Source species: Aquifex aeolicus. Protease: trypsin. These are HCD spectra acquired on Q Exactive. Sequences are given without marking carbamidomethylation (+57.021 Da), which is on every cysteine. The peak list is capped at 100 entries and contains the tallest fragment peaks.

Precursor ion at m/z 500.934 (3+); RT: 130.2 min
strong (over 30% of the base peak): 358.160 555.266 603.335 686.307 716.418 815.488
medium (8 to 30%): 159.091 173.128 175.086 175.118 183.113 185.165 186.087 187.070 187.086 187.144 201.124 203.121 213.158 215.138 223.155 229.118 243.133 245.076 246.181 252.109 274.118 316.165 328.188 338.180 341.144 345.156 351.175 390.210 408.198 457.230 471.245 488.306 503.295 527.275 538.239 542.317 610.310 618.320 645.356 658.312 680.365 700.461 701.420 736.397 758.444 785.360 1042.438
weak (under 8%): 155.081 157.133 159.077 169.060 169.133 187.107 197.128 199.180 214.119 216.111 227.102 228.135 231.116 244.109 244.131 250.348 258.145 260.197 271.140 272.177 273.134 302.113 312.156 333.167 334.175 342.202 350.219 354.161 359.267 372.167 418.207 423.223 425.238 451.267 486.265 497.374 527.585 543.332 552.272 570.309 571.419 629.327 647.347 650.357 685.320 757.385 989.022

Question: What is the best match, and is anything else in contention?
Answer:
* HNVGFMVIDELVK | almost certain, 99%

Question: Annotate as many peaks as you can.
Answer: 246.181 y2 | 252.109 b2 | 271.140 int NVG | 328.188 int VID | 333.167 b3-H2O | 342.202 int ELV | 351.175 b3 | 358.160 int IDE | 359.267 y3 | 408.198 b4 | 418.207 int NVGF | 457.230 int VIDE | 471.245 int IDEL | 488.306 y4 | 527.275 a5 | 538.239 b5-NH3 | 555.266 b5 | 603.335 y5 | 658.312 a6 | 686.307 b6 | 716.418 y6 | 815.488 y7

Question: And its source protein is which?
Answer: Peptidyl-tRNA hydrolase (pth, O66677), residues 21 to 33.

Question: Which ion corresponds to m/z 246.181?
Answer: You are looking at y2 at m/z 246.181, which corresponds to the last 2 residues (VK), charge 1+.

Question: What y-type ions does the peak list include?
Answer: y2, y3, y4, y5, y6 and y7.

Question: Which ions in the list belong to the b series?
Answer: b2, b3, b4, b5 and b6.